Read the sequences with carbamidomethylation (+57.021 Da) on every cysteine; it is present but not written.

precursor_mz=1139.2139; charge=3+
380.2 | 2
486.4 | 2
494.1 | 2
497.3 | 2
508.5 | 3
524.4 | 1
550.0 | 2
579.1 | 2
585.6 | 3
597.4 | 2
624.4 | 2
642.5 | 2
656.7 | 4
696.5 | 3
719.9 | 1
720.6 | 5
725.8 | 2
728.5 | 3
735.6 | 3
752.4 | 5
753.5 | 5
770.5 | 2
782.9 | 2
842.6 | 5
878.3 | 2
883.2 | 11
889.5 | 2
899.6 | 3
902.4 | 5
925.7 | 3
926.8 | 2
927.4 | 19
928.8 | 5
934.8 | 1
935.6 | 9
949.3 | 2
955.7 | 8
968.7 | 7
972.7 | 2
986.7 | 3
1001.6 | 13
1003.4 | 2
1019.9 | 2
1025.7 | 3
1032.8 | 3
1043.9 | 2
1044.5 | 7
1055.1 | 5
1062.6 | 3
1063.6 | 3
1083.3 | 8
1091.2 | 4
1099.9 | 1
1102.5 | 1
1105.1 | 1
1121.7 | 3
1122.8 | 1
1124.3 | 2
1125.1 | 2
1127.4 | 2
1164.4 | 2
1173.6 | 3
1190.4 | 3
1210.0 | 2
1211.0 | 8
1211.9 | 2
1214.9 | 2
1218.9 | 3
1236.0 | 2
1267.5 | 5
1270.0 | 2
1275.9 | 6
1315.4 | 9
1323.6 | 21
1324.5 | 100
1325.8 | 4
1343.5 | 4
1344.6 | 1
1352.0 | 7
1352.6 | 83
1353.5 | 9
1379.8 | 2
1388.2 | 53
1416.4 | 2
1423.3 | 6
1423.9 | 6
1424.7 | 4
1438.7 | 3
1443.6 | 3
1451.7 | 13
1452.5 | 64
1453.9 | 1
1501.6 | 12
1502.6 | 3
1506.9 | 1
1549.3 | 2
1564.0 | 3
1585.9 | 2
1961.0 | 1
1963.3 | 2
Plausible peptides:
1. GNDGAVGAAGPP[+15.9949]GPTGP[+15.9949]TGPP[+15.9949]GFP[+15.9949]GAVGAKGEAGPQGAR (unlikely, 35%)
2. GNDGAVGAAGP[+15.9949]P[+15.9949]GPTGPTGPP[+15.9949]GFP[+15.9949]GAVGAKGEAGPQGAR (unlikely, 15%)
3. GNDGAVGAAGP[+15.9949]PGPTGP[+15.9949]TGPP[+15.9949]GFP[+15.9949]GAVGAKGEAGPQGAR (unlikely, 10%)
4. GNDGAVGAAGPP[+15.9949]GP[+15.9949]TGPTGPP[+15.9949]GFP[+15.9949]GAVGAKGEAGPQGAR (unlikely, 5%)
Localization is not certain.
Precursor neutral mass: 3414.620 Da
Peaks accounted for for the first candidate: 550.0 -> y12++ | 1325.8 -> y15 | 1438.7 -> y16 | 927.4 -> y20++ | 955.7 -> y21++ | 1062.6 -> y23++ | 1091.2 -> y24++ | 1218.9 -> y27++ | 1323.6 -> y29++ | 883.2 -> y29+++ | 1352.6 -> y30++ | 1423.3 -> y32++ | 1451.7 -> y33++ | 1501.6 -> y34++ | 1001.6 -> y34+++ | 770.5 -> b10 | 1416.4 -> b33++ | 752.4 -> b10-H2O

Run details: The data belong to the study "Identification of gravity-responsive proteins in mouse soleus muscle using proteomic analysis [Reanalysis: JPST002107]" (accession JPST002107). Sample from Mus musculus. Conditions of this sample: strain: C57BL/6J; material: soleus muscle; treatment: hypergravity. Proteins were proteolysed with trypsin. Instrument of acquisition: LTQ Orbitrap Elite. Low-resolution MS/MS; allow 0.5 m/z on fragment masses.